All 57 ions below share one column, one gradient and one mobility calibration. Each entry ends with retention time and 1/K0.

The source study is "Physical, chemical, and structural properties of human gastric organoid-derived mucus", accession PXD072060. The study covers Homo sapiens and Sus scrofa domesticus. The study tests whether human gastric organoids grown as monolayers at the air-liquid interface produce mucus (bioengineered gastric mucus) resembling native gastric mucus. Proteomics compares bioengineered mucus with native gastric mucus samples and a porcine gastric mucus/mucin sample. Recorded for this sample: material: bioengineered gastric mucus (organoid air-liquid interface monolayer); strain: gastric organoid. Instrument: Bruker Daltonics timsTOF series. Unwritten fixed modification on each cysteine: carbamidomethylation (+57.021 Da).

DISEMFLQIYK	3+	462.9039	57.2	0.742
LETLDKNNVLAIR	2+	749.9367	34.0	0.967
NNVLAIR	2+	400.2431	19.4	0.749
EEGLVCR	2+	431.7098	9.4	0.758
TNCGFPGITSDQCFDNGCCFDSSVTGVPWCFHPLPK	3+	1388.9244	65.8	1.139
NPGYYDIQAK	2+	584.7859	20.4	0.856
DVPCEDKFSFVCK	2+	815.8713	32.3	1.021
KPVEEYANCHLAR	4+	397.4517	17.6	0.715
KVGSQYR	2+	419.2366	2.1	0.758
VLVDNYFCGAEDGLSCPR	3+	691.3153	43.9	0.907
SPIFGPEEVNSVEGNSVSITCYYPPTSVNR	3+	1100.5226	53.4	1.018
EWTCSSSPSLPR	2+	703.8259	26.5	0.915
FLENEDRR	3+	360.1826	10.1	0.683
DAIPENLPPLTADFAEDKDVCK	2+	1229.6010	49.4	1.238
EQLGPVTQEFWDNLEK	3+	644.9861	55.7	0.820
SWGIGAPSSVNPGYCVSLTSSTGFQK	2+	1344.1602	50.9	1.302
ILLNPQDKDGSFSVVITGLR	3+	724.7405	55.9	0.879
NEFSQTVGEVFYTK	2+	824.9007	46.1	1.014
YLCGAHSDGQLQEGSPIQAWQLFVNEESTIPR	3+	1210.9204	71.5	1.070
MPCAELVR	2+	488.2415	22.1	0.807
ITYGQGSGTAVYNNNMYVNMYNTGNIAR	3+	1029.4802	44.9	1.025
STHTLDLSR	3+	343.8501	13.2	0.695
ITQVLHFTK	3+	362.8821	24.9	0.687
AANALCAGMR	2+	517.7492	15.2	0.797
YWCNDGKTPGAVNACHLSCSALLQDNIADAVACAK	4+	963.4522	55.2	0.941
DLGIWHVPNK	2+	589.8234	34.7	0.869
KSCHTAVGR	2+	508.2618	2.1	0.810
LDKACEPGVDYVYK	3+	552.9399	25.8	0.752
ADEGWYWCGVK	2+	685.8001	36.9	0.912
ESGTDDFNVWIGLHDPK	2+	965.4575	46.8	1.114
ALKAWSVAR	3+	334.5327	20.4	0.668
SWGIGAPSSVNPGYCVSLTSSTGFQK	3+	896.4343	51.0	1.050
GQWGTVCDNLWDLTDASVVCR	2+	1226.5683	60.2	1.226
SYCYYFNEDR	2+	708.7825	27.7	0.921
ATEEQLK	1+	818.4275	3.2	1.074
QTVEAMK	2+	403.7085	5.8	0.763
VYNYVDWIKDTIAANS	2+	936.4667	67.5	1.082
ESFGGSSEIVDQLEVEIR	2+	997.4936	57.5	1.125
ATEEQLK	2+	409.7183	3.6	0.750
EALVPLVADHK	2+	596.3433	28.3	0.892
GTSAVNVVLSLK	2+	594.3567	41.8	0.896
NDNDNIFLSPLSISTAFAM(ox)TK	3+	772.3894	72.8	0.979
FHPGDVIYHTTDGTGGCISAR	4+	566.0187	31.5	0.794
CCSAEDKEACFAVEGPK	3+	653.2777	23.9	0.871
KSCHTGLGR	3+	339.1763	1.9	0.690
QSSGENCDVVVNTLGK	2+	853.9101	25.9	1.026
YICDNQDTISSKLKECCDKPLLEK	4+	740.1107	35.5	0.931
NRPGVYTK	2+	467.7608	4.1	0.795
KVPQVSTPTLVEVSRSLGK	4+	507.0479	43.2	0.802
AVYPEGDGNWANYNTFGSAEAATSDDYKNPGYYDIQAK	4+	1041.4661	49.8	1.095
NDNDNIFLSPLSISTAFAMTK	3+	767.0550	73.2	0.983
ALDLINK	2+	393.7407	21.7	0.710
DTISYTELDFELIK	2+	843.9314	55.9	1.047
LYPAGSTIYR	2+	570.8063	24.5	0.851
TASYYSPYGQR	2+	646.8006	18.9	0.882
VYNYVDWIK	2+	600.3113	42.5	0.886
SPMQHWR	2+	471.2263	11.4	0.778